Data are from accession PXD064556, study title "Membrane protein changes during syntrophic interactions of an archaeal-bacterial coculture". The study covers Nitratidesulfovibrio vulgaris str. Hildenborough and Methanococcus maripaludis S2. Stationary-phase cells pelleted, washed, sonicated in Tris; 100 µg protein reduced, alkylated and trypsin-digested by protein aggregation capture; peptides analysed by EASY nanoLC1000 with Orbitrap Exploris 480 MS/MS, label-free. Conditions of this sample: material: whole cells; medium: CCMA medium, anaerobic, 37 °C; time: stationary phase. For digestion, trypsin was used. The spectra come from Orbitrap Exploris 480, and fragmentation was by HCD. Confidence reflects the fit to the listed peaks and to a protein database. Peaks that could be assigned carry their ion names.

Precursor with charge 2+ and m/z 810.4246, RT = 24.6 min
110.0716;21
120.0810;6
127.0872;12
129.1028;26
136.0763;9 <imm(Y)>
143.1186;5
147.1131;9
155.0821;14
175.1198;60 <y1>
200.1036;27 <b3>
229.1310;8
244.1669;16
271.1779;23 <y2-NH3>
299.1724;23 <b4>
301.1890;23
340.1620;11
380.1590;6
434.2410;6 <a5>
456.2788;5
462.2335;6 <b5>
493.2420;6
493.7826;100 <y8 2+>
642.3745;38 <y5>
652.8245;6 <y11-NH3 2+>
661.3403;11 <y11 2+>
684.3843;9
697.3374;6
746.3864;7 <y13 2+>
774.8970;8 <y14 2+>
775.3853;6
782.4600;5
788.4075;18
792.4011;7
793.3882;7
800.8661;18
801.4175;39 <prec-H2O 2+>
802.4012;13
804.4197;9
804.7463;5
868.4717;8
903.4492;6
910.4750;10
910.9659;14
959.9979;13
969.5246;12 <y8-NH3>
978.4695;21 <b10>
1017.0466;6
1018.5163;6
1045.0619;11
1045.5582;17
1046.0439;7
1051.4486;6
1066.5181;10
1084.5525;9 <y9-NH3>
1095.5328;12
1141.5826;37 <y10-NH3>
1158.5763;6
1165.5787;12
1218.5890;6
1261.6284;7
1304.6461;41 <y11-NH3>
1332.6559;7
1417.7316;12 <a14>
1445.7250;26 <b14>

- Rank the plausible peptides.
  AGAVYGDTSRPWALR (0.99)